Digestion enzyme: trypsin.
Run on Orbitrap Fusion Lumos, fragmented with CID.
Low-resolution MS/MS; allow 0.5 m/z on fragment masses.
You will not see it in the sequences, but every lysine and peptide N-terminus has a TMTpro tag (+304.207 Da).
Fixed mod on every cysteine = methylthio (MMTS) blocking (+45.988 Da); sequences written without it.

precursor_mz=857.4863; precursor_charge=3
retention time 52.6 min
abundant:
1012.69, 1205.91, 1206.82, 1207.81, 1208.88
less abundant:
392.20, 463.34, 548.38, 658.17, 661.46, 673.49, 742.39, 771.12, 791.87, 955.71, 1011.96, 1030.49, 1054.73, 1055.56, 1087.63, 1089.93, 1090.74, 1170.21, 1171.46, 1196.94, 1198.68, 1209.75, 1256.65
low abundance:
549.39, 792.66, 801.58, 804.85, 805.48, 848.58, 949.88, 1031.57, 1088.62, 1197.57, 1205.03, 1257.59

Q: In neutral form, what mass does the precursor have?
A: First m/z − 1.00728, then × 3: 2569.437 Da.

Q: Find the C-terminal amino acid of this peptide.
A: Lysine, written K.

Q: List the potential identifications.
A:
1. SAPIQTQPEARPEAELPK	99%

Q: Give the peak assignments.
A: b1 = 392.20 | b2 = 463.34 | y2 = 548.38 | y2 iso1 = 549.39 | y9(2+) = 658.17 | y3 = 661.46 | b4 = 673.49 | b11(2+) = 742.39 | y11(2+) = 771.12 | b5 = 801.58 | y14(2+) = 949.88 | b15(2+) = 955.71 | b16(2+) = 1011.96 | b7 = 1030.49 | b7 iso1 = 1031.57 | y16(2+) = 1054.73 | y7 = 1087.63 | y7 iso1 = 1088.62 | y17(2+) = 1089.93 | b9 = 1256.65 | b9 iso1 = 1257.59

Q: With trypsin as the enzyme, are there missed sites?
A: There are none.